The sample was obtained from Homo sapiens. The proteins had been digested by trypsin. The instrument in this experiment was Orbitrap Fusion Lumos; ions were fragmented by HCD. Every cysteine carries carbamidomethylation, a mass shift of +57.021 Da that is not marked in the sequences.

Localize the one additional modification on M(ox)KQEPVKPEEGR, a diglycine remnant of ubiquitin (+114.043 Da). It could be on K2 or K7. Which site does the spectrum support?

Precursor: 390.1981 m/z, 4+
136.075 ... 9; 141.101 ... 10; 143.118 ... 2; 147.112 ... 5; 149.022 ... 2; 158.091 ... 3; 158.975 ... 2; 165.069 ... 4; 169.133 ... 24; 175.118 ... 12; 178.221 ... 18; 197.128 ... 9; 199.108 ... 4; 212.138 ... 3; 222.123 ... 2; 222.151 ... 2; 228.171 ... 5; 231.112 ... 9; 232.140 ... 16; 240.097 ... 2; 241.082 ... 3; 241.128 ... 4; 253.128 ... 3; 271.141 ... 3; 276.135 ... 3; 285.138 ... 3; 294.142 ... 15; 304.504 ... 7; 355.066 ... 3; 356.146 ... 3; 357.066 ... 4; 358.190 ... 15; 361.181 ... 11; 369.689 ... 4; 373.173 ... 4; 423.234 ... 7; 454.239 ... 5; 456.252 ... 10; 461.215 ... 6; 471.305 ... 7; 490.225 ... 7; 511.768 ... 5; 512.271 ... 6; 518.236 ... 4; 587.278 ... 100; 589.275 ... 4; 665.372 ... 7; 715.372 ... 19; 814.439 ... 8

Looking at y6++ at 358.190, y8++ at 456.252 and y6 at 715.372, the match is with K2, not with K7. K2 is the site: M(ox)K(gg)QEPVKPEEGR.

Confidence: 0.99
What each peak is: 158.091 -> y1-NH3 | 169.133 -> internal PV-CO | 175.118 -> y1 | 197.128 -> internal PV | 228.171 -> internal VK | 232.140 -> y2 | 285.138 -> y5-H2O++ | 294.142 -> y5++ | 304.504 -> y8+++ | 356.146 -> internal PEE | 358.190 -> y6++ | 361.181 -> y3 | 454.239 -> b3-CH4SO | 456.252 -> y8++ | 490.225 -> y4 | 511.768 -> y9-H2O++ | 512.271 -> y9-H2O++ isotope | 518.236 -> b3 | 587.278 -> y5 | 715.372 -> y6 | 814.439 -> y7